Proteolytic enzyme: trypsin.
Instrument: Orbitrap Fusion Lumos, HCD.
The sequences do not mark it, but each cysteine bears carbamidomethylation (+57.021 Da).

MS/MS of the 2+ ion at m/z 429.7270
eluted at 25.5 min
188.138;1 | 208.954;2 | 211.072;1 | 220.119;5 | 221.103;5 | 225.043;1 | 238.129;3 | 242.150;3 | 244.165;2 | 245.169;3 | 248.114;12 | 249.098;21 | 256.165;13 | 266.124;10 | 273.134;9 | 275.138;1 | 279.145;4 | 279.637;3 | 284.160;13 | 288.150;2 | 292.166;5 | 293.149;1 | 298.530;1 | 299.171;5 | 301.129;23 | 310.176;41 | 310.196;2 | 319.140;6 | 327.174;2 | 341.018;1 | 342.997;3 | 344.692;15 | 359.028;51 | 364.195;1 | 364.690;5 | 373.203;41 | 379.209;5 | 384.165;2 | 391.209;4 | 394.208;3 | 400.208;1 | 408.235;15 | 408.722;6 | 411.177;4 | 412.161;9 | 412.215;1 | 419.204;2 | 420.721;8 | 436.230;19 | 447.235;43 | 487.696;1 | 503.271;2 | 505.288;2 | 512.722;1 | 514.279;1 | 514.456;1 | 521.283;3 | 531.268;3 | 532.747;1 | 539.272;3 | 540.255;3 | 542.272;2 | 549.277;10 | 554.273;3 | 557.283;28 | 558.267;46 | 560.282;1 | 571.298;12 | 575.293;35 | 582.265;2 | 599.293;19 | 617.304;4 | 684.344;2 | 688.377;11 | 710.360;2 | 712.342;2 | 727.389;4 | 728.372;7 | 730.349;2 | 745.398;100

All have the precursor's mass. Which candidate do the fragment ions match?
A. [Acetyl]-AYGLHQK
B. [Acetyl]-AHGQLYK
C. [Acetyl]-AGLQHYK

(C)
The b and y ion matches total 3 for A, 6 for B and 12 for C.

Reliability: very high, 99%
Interpreted peaks: 310.176: y2+, 447.235: y3+, 575.293: y4+, 288.150: y4++, 688.377: y5+, 344.692: y5++, 745.398: y6+, 373.203: y6++, 284.160: b3+, 412.215: b4+, 549.277: b5+, 712.342: b6+, 292.166: y2-H2O+, 293.149: y2-NH3+, 557.283: y4-H2O+, 558.267: y4-NH3+, 279.637: y4-NH3++, 728.372: y6-NH3+, 364.690: y6-NH3++, 394.208: b4-H2O+, 531.268: b5-H2O+, 256.165: a3+, 521.283: a5+, 684.344: a6+, 420.721: prec-H2O++, 238.129: internal-QH-CO, 242.150: internal-LQ, 266.124: internal-QH, 273.134: internal-HY-CO, 299.171: internal-GLQ, 301.129: internal-HY, 379.209: internal-LQH, 436.230: internal-GLQH, 542.272: internal-LQHY